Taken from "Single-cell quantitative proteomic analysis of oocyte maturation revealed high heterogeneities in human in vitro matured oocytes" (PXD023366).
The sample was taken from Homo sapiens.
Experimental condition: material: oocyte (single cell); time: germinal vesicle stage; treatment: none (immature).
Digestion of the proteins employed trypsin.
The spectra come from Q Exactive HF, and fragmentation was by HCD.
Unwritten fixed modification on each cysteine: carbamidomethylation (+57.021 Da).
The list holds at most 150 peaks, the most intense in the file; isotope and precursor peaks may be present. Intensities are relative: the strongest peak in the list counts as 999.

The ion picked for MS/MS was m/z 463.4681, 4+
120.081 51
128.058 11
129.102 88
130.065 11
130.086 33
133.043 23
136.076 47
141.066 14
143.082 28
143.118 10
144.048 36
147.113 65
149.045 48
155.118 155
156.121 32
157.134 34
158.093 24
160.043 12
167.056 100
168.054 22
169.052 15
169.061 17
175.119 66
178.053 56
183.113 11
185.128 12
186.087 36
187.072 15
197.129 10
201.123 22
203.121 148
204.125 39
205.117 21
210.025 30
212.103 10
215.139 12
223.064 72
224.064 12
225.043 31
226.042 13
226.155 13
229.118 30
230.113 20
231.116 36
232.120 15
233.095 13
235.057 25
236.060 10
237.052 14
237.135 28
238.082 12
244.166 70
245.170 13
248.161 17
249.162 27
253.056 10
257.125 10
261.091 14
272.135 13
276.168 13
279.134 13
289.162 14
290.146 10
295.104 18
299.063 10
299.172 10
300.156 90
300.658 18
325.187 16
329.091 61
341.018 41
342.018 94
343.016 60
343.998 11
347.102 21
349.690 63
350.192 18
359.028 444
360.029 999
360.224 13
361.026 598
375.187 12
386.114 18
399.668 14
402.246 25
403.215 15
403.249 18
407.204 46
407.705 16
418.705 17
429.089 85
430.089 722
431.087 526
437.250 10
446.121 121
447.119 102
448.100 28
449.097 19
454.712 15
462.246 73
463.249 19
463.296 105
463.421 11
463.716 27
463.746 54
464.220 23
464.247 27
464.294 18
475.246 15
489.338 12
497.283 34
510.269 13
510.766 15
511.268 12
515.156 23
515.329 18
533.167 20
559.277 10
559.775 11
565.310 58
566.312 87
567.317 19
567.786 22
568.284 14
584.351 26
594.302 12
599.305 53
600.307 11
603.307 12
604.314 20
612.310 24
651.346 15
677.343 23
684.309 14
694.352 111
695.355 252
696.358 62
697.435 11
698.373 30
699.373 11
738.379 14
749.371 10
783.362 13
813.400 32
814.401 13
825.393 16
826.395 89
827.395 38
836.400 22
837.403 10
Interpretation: EGCGELANALSHN(+0.98)HNVK
Match probability: 90%
Modified residues: deamidation on N13
Elemental formula: C75H119N25O28S
Precursor error: +3.0 ppm
Explained intensity: 8%
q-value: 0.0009
Source protein: NACHT, LRR and PYD domains-containing protein 13 (NLRP13, Q86W25)
Position in protein: 939-955
Order taken from the database: E1-G2, G4-E5, N15-V16
Annotation: 129.10 = y1-H2O; 130.09 = y1-NH3; 133.04 = imm C(cam); 147.11 = y1; 169.06 = b2-H2O; 187.07 = b2; 329.09 = b3-H2O; 347.10 = b3; 360.22 = y3; 375.19 = y6^2; 386.11 = b4-H2O; 418.71 = y7^2; 475.25 = y8^2; 497.28 = y4; 510.77 = y9^2; 511.27 = y9^2 M+1; 515.16 = b5-H2O; 533.17 = b5; 559.28 = y10-NH3^2; 559.78 = y10-NH3^2 M+1; 567.79 = y10^2; 568.28 = y10^2 M+1; 594.30 = y11-H2O^2; 603.31 = y11^2; 612.31 = y5; 749.37 = y6; 836.40 = y7; 837.40 = y7 M+1